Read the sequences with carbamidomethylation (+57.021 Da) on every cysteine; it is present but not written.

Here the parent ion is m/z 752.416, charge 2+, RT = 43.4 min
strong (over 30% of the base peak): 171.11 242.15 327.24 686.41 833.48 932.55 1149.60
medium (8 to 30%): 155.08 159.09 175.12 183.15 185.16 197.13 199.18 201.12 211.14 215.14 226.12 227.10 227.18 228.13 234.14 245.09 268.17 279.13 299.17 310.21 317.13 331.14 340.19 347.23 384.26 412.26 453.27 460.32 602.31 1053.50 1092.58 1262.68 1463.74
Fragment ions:
171.11,b2
199.18,int IL-CO
201.12,int LS
227.10,int PE
227.18,int IL
234.14,y2
242.15,b3
299.17,int GALG
317.13,int GCV
331.14,int LGC
340.19,int PEI
347.23,y3
384.26,a5
412.26,b5
453.27,int PEIL
460.32,y4
686.41,y6
833.48,y7
932.55,y8
1092.58,y9
1149.60,y10
1262.68,y11
Leading candidate: LGALGCVFPEILSK
Estimated probability: 99%
Competing matches: none close
Modified residues: only the fixed ones; Molecular formula: C69H114N16O19S; Calculated mass: 1502.8167 Da; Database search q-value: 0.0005; Measured neutral mass: 1502.817 Da; Peptide ends: one end was not made by the enzyme; Residues whose order the peaks leave open: L1-G2, P9-E10, S13-K14

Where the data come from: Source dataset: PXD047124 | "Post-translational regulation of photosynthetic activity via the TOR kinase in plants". The sample comes from Nicotiana benthamiana. The study asks how TOR kinase regulates the chloroplast ppGpp synthase RSH3. Proteomic runs in Nicotiana benthamiana leaves test proximity labelling of proteins by TurboID-LST8 against a TurboID-YFP control (with or without co-expressed RSH3-GFP, 30 min or 2 h biotin). They also map phosphosites on immunoprecipitated RSH3 N-terminal region-GFP after TOR inhibition with AZD-8055 or a mock control. Recorded for this sample: material: leaf; treatment: biotin labelling; time: 30 min; extract: streptavidin enrichment of biotinylated proteins. Digested with trypsin. Instrument = Q Exactive; fragmentation = HCD.